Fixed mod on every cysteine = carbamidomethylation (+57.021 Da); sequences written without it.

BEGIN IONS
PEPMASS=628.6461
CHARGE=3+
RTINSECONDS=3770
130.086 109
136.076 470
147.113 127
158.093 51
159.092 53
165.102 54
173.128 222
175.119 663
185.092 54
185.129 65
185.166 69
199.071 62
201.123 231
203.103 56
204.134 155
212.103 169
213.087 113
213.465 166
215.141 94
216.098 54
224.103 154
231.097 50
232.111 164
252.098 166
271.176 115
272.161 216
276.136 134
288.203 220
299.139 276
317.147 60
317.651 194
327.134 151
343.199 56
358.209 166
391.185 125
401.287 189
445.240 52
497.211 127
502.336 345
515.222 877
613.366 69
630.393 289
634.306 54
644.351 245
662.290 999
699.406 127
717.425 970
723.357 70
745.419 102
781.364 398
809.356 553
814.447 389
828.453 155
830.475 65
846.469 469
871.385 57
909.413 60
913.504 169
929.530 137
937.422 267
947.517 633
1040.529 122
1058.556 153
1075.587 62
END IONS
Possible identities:
* ERNDFFQTESQTLLR, 0.99
Monoisotopic mass: 1882.9173 Da; Explained intensity: 61%; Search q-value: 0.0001
What each peak is:
- y1-NH3, 158.093
- y1, 175.119
- internal-TE-CO, 203.103
- internal-TE-H2O, 213.087
- internal-TL, 215.141
- internal-SQ, 216.098
- internal-TE, 231.097
- y2-NH3, 271.176
- internal-FQ, 276.136
- y2, 288.203
- internal-SQT, 317.147
- internal-QTL, 343.199
- y3, 401.287
- b4-H2O, 497.211
- y4, 502.336
- b4, 515.222
- y5-NH3, 613.366
- y5, 630.393
- b5, 662.290
- y6, 717.425
- a6, 781.364
- b6, 809.356
- y7-H2O, 828.453
- y7, 846.469
- b7, 937.422
- y8, 947.517
- y9-NH3, 1058.556
- y9, 1075.587

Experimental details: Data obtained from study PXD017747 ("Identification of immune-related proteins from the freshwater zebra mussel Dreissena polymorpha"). Sample source (organism): Dreissena polymorpha. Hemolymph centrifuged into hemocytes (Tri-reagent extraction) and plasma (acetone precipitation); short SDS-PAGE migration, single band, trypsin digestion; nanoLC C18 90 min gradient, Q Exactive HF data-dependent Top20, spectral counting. The peptides result from digestion with trypsin. The instrument used was Q Exactive HF.